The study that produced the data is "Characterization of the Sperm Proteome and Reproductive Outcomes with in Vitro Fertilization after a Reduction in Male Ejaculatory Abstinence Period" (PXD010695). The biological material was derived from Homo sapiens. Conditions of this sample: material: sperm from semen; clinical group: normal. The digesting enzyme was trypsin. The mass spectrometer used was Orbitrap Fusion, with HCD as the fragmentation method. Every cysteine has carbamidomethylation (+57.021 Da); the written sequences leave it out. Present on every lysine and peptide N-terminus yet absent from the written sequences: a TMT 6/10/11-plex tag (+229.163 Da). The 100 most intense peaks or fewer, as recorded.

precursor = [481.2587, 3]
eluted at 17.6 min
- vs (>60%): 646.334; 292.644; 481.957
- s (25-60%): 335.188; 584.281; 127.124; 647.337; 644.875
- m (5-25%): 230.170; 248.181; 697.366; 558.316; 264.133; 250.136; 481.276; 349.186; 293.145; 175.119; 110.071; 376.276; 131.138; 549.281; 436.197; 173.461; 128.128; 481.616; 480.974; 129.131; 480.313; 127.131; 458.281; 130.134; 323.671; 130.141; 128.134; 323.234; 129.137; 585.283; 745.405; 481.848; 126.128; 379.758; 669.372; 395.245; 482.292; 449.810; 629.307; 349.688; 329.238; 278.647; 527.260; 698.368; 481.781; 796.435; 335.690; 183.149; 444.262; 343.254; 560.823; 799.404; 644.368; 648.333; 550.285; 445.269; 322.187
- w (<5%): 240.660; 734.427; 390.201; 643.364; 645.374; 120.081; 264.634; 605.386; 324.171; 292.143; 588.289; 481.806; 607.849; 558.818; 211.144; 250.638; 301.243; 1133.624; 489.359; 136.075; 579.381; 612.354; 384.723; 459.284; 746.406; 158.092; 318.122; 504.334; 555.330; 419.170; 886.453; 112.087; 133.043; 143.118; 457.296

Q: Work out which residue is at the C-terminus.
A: It is arginine (R).

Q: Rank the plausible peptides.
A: CHGLVPLTCR [confident]

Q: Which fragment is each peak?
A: imm. H at 110.071; imm. R-NH3 at 112.087; reporter at 126.128; reporter at 127.124; reporter at 127.131; reporter at 128.128; reporter at 128.134; reporter at 129.131; reporter at 129.137; reporter at 130.134; reporter at 130.141; reporter at 131.138; imm. C(cam) at 133.043; y1-NH3 at 158.092; y1 at 175.119; internal PL-CO at 183.149; internal PL at 211.144; tag ion at 230.170; b2++ at 264.133; b2++ iso1 at 264.634; b3++ at 292.644; b3++ iso1 at 293.145; y2-NH3 at 318.122; y5++ at 323.671; y5++ iso1 at 324.171; b4++ at 349.186; b4++ iso1 at 349.688; b1 at 390.201; y3-NH3 at 419.170; y3 at 436.197; b2 at 527.260; y4 at 549.281; y4 iso1 at 550.285; b3 at 584.281; b3 iso1 at 585.283; y5-NH3 at 629.307; y5 at 646.334; y5 iso1 at 647.337; a4 at 669.372; b4 at 697.366; b4 iso1 at 698.368; y6 at 745.405; y6 iso1 at 746.406; b5 at 796.435